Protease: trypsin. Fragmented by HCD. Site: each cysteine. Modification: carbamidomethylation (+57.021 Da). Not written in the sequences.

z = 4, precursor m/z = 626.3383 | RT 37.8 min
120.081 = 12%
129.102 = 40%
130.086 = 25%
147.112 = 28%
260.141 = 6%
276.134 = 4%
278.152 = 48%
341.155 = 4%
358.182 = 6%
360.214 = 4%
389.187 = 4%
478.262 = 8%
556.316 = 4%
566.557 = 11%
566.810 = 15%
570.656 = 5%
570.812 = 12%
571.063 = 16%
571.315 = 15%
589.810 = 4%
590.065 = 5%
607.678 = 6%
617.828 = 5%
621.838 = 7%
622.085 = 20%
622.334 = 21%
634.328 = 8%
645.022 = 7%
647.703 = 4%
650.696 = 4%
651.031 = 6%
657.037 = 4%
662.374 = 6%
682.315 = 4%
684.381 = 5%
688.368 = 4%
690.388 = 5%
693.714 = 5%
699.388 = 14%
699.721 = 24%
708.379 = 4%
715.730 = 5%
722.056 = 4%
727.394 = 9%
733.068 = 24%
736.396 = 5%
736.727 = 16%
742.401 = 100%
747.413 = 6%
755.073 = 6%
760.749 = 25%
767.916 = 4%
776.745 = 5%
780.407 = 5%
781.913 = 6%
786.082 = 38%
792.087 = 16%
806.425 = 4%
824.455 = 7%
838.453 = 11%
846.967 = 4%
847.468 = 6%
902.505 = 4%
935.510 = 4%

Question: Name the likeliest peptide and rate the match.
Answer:
1) SGGRLYLQTRGSRFIKFQEMK: 99%

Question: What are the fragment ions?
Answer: 120.08: imm(F) | 129.10: y1-H2O | 130.09: y1-NH3 | 147.11: y1 | 260.14: y2-H2O | 276.13: internal-FQ | 278.15: y2 | 341.16: b4-NH3 | 358.18: b4 | 389.19: y3-H2O | 478.26: b13^3+ | 566.81: b10^2+ | 607.68: b16^3+ | 621.84: precursor-H2O^4+ | 622.09: precursor-NH3^4+ | 622.33: precursor-NH3^4+ isotope | 634.33: b6 | 682.32: y5 | 699.39: b18^3+ | 699.72: b18^3+ isotope | 708.38: b13-NH3^2+ | 715.73: y17^3+ | 742.40: b19^3+ | 747.41: b7 | 781.91: b14-NH3^2+ | 786.08: b20^3+ | 838.45: b15-NH3^2+ | 846.97: b15^2+ | 847.47: b15^2+ isotope | 902.51: b16-NH3^2+

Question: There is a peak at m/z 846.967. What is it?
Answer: Ion: b15^2+. m/z: 846.967. Corresponds to the first 15 residues (SGGRLYLQTRGSRFI), charge 2+.